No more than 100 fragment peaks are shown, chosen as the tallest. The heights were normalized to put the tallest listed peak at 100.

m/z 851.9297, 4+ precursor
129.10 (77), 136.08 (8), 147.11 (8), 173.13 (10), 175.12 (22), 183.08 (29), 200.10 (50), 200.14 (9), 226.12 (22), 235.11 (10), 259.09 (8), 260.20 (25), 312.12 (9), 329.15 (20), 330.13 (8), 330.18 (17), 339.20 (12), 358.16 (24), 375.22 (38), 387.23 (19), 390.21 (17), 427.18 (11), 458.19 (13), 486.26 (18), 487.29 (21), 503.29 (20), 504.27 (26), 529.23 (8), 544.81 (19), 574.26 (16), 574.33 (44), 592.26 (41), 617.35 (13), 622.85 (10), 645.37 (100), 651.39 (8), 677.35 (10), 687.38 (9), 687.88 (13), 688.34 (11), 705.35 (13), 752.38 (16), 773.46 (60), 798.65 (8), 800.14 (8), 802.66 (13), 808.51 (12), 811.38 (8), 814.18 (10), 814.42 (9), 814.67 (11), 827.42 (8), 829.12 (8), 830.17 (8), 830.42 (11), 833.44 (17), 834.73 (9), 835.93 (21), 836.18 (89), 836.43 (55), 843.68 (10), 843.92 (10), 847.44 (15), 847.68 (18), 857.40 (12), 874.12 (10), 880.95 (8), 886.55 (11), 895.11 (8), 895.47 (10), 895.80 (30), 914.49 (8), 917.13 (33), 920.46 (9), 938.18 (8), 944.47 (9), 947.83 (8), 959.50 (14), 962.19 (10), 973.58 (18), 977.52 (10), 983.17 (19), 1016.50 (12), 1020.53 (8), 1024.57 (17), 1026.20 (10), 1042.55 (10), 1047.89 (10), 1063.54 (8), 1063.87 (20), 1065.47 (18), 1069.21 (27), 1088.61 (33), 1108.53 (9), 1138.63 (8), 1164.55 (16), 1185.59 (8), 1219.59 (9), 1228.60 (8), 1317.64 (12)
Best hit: AQEEAKEAEM[Oxidation]SRKELGLDEGVDSLKAAIQSR, 0.99
Share of listed intensity explained: 42%; Backbone bonds with an ion: 16 of 30; Protein match: DnaJ homolog subfamily C member 9 (DNAJC9, Q8WXX5); Protein's organism: Homo sapiens; Stretches of unproven order: A1-Q2, K6-A8, E9-D18, G20-V21, Q29-S30
Ion assignments: 175.12 y_1, 183.08 b_2-NH3, 200.10 b_2, 312.12 b_3-NH3, 329.15 b_3, 330.13 int. EEA, 358.16 int. LDE, 387.23 y_7^2, 390.21 y_3, 458.19 b_4, 487.29 y_9^2, 503.29 y_4, 529.23 b_5, 544.81 y_10^2, 574.33 y_5, 622.85 y_12^2, 645.37 y_6, 687.38 y_13^2, 687.88 y_13^2 13C, 773.46 y_7, 811.38 b_22^3, 835.93 p-CH4SO^4, 847.44 p-H2O^4, 847.68 p-NH3^4, 857.40 b_8, 886.55 y_8, 944.47 b_26^3, 959.50 y_26^3, 973.58 y_9, 983.17 y_27^3, 1016.50 b_18^2, 1026.20 y_28^3, 1069.21 y_29^3, 1088.61 y_10

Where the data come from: Species of origin: Homo sapiens. Conditions of this sample: clinical group: histologically normal; time: fetal; material: ovary; extract: basic reversed-phase peptide fractionation; method: basic reversed-phase fractionation, LTQ Orbitrap Elite; fraction: 11. For digestion, trypsin was used. Ions fragmented via HCD.